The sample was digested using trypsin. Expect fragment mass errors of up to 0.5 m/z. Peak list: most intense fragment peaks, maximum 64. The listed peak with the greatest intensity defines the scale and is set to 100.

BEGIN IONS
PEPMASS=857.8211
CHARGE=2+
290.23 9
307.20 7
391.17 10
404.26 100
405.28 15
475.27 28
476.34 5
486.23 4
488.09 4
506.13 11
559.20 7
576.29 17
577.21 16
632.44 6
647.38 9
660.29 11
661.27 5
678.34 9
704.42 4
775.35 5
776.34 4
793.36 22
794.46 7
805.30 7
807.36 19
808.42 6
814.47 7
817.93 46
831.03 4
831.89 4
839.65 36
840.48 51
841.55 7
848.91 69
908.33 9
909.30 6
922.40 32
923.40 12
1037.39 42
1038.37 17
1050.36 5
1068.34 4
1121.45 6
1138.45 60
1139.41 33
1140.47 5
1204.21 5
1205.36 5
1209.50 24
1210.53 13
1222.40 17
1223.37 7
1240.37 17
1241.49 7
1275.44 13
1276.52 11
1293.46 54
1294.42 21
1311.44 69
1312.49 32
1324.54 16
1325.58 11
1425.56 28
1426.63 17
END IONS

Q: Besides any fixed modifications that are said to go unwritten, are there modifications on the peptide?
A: Yes, this peptide has carbamidomethylation on C1, carbamidomethylation on C9 and carbamidomethylation on C14.

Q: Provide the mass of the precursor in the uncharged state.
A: 1713.628 Da, found by subtracting 1.00728 from the m/z and multiplying the difference by 2.

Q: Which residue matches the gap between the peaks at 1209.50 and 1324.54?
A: The two peaks differ by 115.04; this matches aspartate (D), residue mass 115.03.

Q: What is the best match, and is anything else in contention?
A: C[+57.0215]ETDATDDC[+57.0215]ATAPC[+57.0215]K
P(correct): 0.99

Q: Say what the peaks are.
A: b2 at 290.23; y2 at 307.20; b3 at 391.17; y3 at 404.26; y3+i at 405.28; y4 at 475.27; y4+i at 476.34; b4-H2O at 488.09; b4 at 506.13; b5-H2O at 559.20; y5 at 576.29; b5 at 577.21; y6 at 647.38; b6-H2O at 660.29; b6 at 678.34; y13-H2O(2+) at 704.42; b7-H2O at 775.35; b7 at 793.36; b7+i at 794.46; y7 at 807.36; y7+i at 808.42; parent-H2O(2+) at 848.91; b8 at 908.33; b8+i at 909.30; y8 at 922.40; y8+i at 923.40; y9 at 1037.39; y9+i at 1038.37; b9-H2O at 1050.36; b9 at 1068.34; y10 at 1138.45; y11 at 1209.50; y11+i at 1210.53; b11-H2O at 1222.40; b11-H2O+i at 1223.37; b11 at 1240.37; b11+i at 1241.49; b12-H2O at 1293.46; b12-H2O+i at 1294.42; b12 at 1311.44; b12+i at 1312.49; y12 at 1324.54; y12+i at 1325.58; y13 at 1425.56; y13+i at 1426.63